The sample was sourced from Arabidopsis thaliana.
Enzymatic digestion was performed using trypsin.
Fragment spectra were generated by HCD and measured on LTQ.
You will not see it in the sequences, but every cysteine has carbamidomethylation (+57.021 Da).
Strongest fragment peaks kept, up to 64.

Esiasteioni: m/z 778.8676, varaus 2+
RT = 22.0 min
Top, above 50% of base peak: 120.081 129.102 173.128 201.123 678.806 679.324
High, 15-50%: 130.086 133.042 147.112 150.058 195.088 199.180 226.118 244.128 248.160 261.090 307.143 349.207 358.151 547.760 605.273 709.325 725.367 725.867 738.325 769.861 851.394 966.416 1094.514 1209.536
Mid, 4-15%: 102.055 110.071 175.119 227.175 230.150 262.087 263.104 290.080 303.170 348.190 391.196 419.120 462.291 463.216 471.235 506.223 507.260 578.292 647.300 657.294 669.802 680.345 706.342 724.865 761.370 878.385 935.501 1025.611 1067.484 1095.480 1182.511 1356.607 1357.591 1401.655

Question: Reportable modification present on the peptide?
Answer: The answer is no.

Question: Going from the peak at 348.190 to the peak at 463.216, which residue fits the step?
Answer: Difference 115.026, in line with aspartate (D) (residue mass 115.027).

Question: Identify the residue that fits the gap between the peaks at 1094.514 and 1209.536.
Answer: The residue mass of aspartate (D) is 115.027, which matches the gap of 115.022.

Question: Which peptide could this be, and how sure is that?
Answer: SLFDKDGDGCITTK [confident]

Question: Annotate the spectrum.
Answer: [(173.128, "a2"), (201.123, "b2"), (129.102, "y1-H2O"), (678.806, "y12²⁺"), (120.081, "imm F"), (966.416, "y9"), (851.394, "y8"), (349.207, "y3"), (248.160, "y2"), (147.112, "y1"), (1209.536, "y11"), (547.760, "y10²⁺"), (605.273, "y11²⁺"), (133.042, "imm C(cam)"), (1094.514, "y10"), (244.128, "internal DK"), (130.086, "y1-NH3"), (769.861, "precursor-H2O²⁺"), (706.342, "b6"), (1356.607, "y12"), (230.150, "y2-H2O"), (878.385, "b8"), (463.216, "b4"), (348.190, "b3"), (391.196, "internal FDK"), (506.223, "internal FDKD"), (462.291, "y4"), (263.104, "internal FD"), (669.802, "y12-H2O²⁺")]